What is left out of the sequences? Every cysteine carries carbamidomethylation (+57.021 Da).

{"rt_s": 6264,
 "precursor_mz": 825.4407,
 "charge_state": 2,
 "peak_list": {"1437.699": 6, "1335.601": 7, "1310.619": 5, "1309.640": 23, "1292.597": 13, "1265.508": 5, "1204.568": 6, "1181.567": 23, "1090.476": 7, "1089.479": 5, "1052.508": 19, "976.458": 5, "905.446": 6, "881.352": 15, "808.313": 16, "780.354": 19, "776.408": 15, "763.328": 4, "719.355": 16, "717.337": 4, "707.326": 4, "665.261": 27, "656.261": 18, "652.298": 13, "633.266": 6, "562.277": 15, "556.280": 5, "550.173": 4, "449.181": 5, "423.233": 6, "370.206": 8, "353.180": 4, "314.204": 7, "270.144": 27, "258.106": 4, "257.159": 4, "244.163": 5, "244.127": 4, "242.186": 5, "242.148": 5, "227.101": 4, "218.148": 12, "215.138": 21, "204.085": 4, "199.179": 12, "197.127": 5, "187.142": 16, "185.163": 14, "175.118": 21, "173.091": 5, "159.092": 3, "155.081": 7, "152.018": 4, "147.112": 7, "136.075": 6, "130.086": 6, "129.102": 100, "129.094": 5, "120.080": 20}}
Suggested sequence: VLKQEFETLSQEAK (prob. 0.99)
Elemental formula: C73H120N18O25; Calculated mass: 1648.8672 Da; Precursor mass error: -0.2 ppm; Cleavages seen: 9 of 13; Neutral mass: 1648.867 Da
Peak annotations: {"Imm-F": 120.080, "y1-H2O": 129.102, "y1-NH3": 130.086, "y1": 147.112, "a2": 185.163, "y2": 218.148, "y5": 562.277, "y12++": 719.355, "y7": 776.408, "y8": 905.446, "y9": 1052.508, "y10": 1181.567, "y11-NH3": 1292.597, "y11": 1309.640, "y12": 1437.699}

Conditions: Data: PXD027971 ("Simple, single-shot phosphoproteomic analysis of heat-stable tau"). Organisms in this study: Macaca mulatta and Rattus norvegicus. Recorded for this sample: material: dorsolateral prefrontal cortex; time: 15.5 years of age; age group: young; extract: heat-stable fraction, total lysate (unenriched). Peptides were produced with trypsin as the protease. Acquisition was done on Q Exactive.